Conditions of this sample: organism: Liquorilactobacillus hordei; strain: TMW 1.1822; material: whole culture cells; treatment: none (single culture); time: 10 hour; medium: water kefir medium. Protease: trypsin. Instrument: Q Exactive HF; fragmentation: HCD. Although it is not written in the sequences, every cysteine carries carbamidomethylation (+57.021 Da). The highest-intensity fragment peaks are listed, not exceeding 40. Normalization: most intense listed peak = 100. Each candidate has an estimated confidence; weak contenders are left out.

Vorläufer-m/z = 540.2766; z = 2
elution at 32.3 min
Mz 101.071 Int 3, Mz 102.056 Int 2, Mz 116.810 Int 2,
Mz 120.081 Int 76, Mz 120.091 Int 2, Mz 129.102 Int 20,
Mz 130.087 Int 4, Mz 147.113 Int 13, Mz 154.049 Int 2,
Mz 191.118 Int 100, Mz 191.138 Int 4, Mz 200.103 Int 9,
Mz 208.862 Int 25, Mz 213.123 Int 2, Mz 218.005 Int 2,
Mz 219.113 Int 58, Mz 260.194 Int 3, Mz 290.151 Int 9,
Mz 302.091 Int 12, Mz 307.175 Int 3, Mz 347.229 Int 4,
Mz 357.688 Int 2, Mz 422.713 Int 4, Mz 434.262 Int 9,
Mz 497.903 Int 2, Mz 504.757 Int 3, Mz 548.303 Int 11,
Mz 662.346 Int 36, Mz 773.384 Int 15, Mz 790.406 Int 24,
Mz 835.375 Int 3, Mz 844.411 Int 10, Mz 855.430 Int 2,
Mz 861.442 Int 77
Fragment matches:
mz,ion
101.071,Imm-Q
120.081,Imm-F
129.102,y1-18
130.087,y1-17
147.113,y1
191.118,a2
200.103,int AQ
219.113,b2
260.194,y2
290.151,b3
347.229,y3
422.713,y8-17^2+
434.262,y4
504.757,y9^2+
548.303,y5
662.346,y6
773.384,y7-17
790.406,y7
844.411,y8-17
861.442,y8
Sequence: AFAQNNSSLK (confident)
Molecular formula: C46H74N14O16
Mass error: -1.9 ppm
Intensity explained: 88%
Bond coverage: 9 of 9
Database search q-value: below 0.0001
Protein match: ABC transporter permease (BSQ49_07810, A0A3S6QV14)
Protein positions: 204-213
Organism: Liquorilactobacillus hordei
Precursor neutral mass: 1078.539 Da
Residues the ladder does not order: none